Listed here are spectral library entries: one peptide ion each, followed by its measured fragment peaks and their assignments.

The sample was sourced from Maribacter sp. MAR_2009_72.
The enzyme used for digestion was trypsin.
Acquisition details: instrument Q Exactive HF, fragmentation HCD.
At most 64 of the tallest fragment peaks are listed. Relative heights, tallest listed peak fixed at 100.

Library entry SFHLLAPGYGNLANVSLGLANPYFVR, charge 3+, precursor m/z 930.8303
{251.15, 4} = int. HL
{274.19, 6} = y2+
{283.14, 4} = int. ANP
{285.16, 3}
{354.15, 5} = b3-H2O+
{372.17, 19} = b3+
{421.26, 6} = y3+
{457.25, 3} = a4+
{485.25, 23} = b4+
{489.21, 8} = int. PGYGN
{556.29, 4}
{579.29, 10} = b11++
{598.33, 23} = b5+
{602.30, 10} = int. PGYGNL
{622.33, 3}
{629.30, 4}
{635.83, 14} = b12++
{641.38, 5} = a6+
{651.36, 5} = b6-H2O+
{656.30, 4}
{664.35, 4} = y5-NH3+
{669.37, 44} = b6+
{671.35, 9} = b13++
{673.33, 9}
{681.37, 38} = y5+
{728.38, 5} = b14++
{742.39, 3}
{769.40, 3} = b15-NH3++
{770.34, 5}
{777.91, 8} = b15++
{778.40, 8}
{787.37, 11}
{795.41, 47} = y6+
{812.42, 3} = b16-H2O++
{813.41, 4}
{821.43, 3} = b16++
{823.44, 3} = b8+
{850.43, 4}
{858.43, 4}
{866.45, 53} = y7+
{869.44, 4}
{886.44, 16}
{906.48, 3} = b18++
{906.97, 5}
{957.47, 5}
{973.47, 4}
{979.54, 21} = y8+
{986.51, 5} = b9+
{1036.56, 100} = y9+
{1043.54, 5} = b10+
{1044.53, 4}
{1062.06, 3}
{1149.64, 28} = y10+
{1157.58, 13} = b11+
{1236.67, 74} = y11+
{1265.61, 3}
{1270.66, 7} = b12+
{1335.74, 12} = y12+
{1341.69, 7} = b13+
{1432.78, 4}
{1449.79, 17} = y13+
{1455.74, 5} = b14+
{1520.82, 9} = y14+
{1554.81, 4} = b15+
Reliability: 99%

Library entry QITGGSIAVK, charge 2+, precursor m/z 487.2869
{70.07, 5}
{72.08, 20} = imm V
{74.06, 37} = imm T
{83.06, 6}
{84.04, 11} = imm Q-NH3
{84.08, 27} = imm K-NH3
{86.10, 88} = imm L/I
{101.07, 9} = a1+
{110.07, 100}
{129.07, 17}
{129.10, 45} = y1-H2O+
{130.09, 20} = y1-NH3+
{131.08, 6} = int. TG-CO
{138.07, 9}
{147.11, 44} = y1+
{159.08, 8} = int. TG
{159.09, 7}
{169.13, 8}
{175.12, 13}
{196.14, 42}
{197.13, 46}
{201.12, 5} = int. SI
{213.37, 6}
{213.39, 6}
{214.15, 57} = a2+
{224.14, 17} = b2-H2O+
{225.12, 8} = b2-NH3+
{226.12, 5}
{242.15, 10} = b2+
{246.18, 19} = y2+
{260.20, 6}
{296.15, 18}
{308.16, 6}
{317.22, 16} = y3+
{324.14, 15}
{326.17, 12} = b3-NH3+
{329.18, 5} = int. ITGG
{355.69, 4}
{364.23, 6}
{366.72, 9} = y8++
{372.74, 11}
{386.20, 5}
{398.20, 4}
{430.25, 16}
{430.76, 5}
{469.24, 7}
{469.78, 5}
{478.28, 43} = p-H2O++
{502.30, 7}
{509.23, 6}
{526.26, 6} = b6-H2O+
{574.35, 20} = y6+
{615.38, 5}
{616.38, 16}
{631.38, 52} = y7+
{639.35, 7} = b7-H2O+
{648.31, 15}
{649.32, 33}
{710.38, 18} = b8-H2O+
{732.42, 61} = y8+
{744.48, 8}
{834.39, 5}
{835.40, 25}
{859.50, 8}
Reliability: 99%

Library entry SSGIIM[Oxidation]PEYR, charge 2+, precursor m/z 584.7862
{84.04, 22} = imm E-H2O
{84.08, 33}
{86.10, 100} = imm L/I
{101.07, 44}
{110.07, 21}
{120.08, 29}
{129.07, 9}
{129.10, 90}
{130.09, 7}
{136.08, 21} = imm Y
{143.12, 49}
{147.08, 14} = a2+
{147.11, 16}
{157.06, 10} = b2-H2O+
{171.11, 29}
{175.07, 12} = b2+
{175.12, 40} = y1+
{180.10, 12}
{183.15, 8}
{200.10, 11}
{201.12, 9}
{214.08, 29} = b3-H2O+
{219.15, 20}
{228.17, 7}
{232.09, 28} = b3+
{244.17, 8}
{247.14, 8}
{255.15, 9}
{260.20, 8}
{261.13, 7}
{267.11, 7}
{283.14, 24}
{288.20, 6}
{299.17, 14}
{304.10, 6}
{317.18, 35} = a4+
{326.24, 8}
{338.18, 17} = y2+
{345.18, 16} = b4+
{356.19, 12}
{451.27, 8}
{470.76, 33}
{481.25, 11}
{490.25, 19}
{520.77, 7}
{552.79, 8} = p-CH4SO++
{564.28, 71} = y4+
{614.33, 8}
{642.38, 11}
{647.31, 20} = y5-CH4SO+
{658.39, 46}
{711.38, 56}
{712.40, 24}
{760.40, 41} = y6-CH4SO+
{812.42, 11}
{824.39, 51} = y6+
{843.47, 7}
{851.43, 7}
{869.45, 43}
{921.43, 19}
{930.49, 8}
{940.52, 43}
{994.49, 10}
{997.51, 15}
Reliability: 99%

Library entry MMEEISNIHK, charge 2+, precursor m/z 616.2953
{86.10, 75} = imm L/I
{101.07, 16}
{104.05, 51} = imm M
{110.07, 75} = imm H
{120.08, 9}
{129.10, 52} = y1-H2O+
{130.09, 16} = y1-NH3+
{136.08, 26}
{142.07, 14}
{147.11, 26} = y1+
{175.12, 17}
{187.09, 95}
{190.07, 13}
{201.12, 10} = int. IS
{215.14, 8}
{220.11, 12}
{229.12, 8}
{233.10, 9} = int. ME-CO
{235.09, 100} = a2+
{237.13, 43}
{239.11, 9}
{242.15, 24}
{249.16, 9}
{255.14, 8}
{259.09, 8} = int. EE
{260.20, 16}
{261.09, 19} = int. ME
{263.09, 43} = b2+
{266.16, 18} = y2-H2O+
{276.17, 8}
{284.17, 47} = y2+
{356.22, 9} = y6++
{357.17, 68}
{357.22, 11}
{370.24, 11}
{371.23, 15}
{373.28, 8}
{388.25, 12}
{390.13, 10} = int. MEE
{392.13, 14} = b3+
{397.26, 8} = y3+
{435.20, 11}
{452.22, 9} = int. SNIH
{453.21, 31}
{476.25, 15} = y8-H2O++
{488.31, 11}
{503.29, 9}
{517.20, 11}
{521.17, 10} = b4+
{550.77, 9} = y9++
{570.27, 17}
{588.27, 18}
{598.34, 36} = y5+
{689.35, 15}
{711.42, 33} = y6+
{779.40, 12}
{817.42, 11}
{840.45, 28} = y7+
{878.47, 9}
{951.49, 17} = y8-H2O+
{969.50, 46} = y8+
{991.56, 14}
{1100.54, 17} = y9+
{1101.53, 8}
Reliability: 99%

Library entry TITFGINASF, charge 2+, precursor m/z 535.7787
{74.06, 5} = a1+
{84.04, 5}
{84.08, 10}
{86.10, 100} = imm L/I
{87.06, 4} = imm N
{101.07, 4}
{102.06, 3}
{104.05, 5}
{110.07, 7}
{120.08, 52} = imm F
{129.10, 14}
{130.09, 7}
{136.08, 12}
{143.12, 6} = int. GI-CO
{147.11, 11}
{157.13, 3}
{158.09, 4} = int. NA-CO
{159.09, 4}
{166.09, 23} = y1+
{171.11, 3} = int. GI
{173.06, 2}
{173.13, 3}
{175.12, 5}
{183.11, 2}
{185.13, 2}
{186.09, 5} = int. NA
{187.14, 30} = a2+
{199.11, 4}
{199.18, 3}
{201.12, 4}
{204.14, 2}
{207.11, 4}
{213.38, 3}
{215.14, 10} = b2+
{221.13, 3} = int. TF-CO
{227.10, 7}
{228.14, 2} = int. IN
{235.11, 3} = y2-H2O+
{249.12, 3} = int. TF
{253.12, 10} = y2+
{260.20, 7}
{275.17, 4}
{286.14, 2}
{294.18, 3}
{298.18, 4} = b3-H2O+
{299.06, 5}
{299.18, 2}
{306.15, 4} = y3-H2O+
{316.19, 2} = b3+
{340.19, 2}
{375.22, 3}
{420.19, 2} = y4-H2O+
{441.25, 2}
{484.25, 2}
{502.27, 2} = b5-H2O+
{520.28, 4} = b5+
{531.26, 3}
{545.33, 2}
{586.30, 2}
{604.32, 2}
{660.86, 4}
{672.39, 3}
{773.44, 4}
{910.50, 2}
Reliability: 98%

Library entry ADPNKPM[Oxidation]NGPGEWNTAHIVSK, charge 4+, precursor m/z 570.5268
{159.08, 24} = a2+
{159.09, 23} = imm W
{169.13, 14}
{175.12, 31}
{187.07, 28} = b2+
{197.13, 16}
{212.10, 17}
{219.15, 95}
{226.12, 8}
{231.11, 12}
{234.14, 24} = y2+
{247.14, 48}
{251.15, 11}
{259.11, 13}
{260.20, 12}
{285.13, 21}
{303.21, 8}
{311.17, 41}
{317.22, 13}
{333.21, 16} = y3+
{340.20, 11}
{374.24, 62}
{387.16, 77}
{396.26, 54}
{397.20, 8}
{424.25, 72}
{432.73, 11}
{442.27, 15}
{446.30, 8} = y4+
{446.74, 28}
{447.24, 33}
{447.74, 10}
{451.20, 11}
{457.18, 8}
{473.31, 11}
{483.29, 18}
{496.27, 12}
{500.25, 9}
{519.75, 21}
{524.01, 17} = y19++++
{524.26, 27} = y19++++ 13C
{542.26, 13}
{549.92, 8}
{552.35, 42}
{553.31, 25}
{561.29, 21}
{561.78, 25}
{583.36, 20} = y5+
{638.32, 8}
{640.34, 76}
{654.40, 17} = y6+
{661.34, 10} = y12-NH3++
{669.84, 9} = y12++
{678.37, 25}
{698.34, 15}
{753.42, 31}
{755.45, 17} = y7+
{793.39, 43}
{869.49, 18} = y8+
{875.44, 11}
{877.42, 17} = y16++
{892.46, 100}
{926.51, 9}
{1055.56, 8} = y9+
Reliability: 99%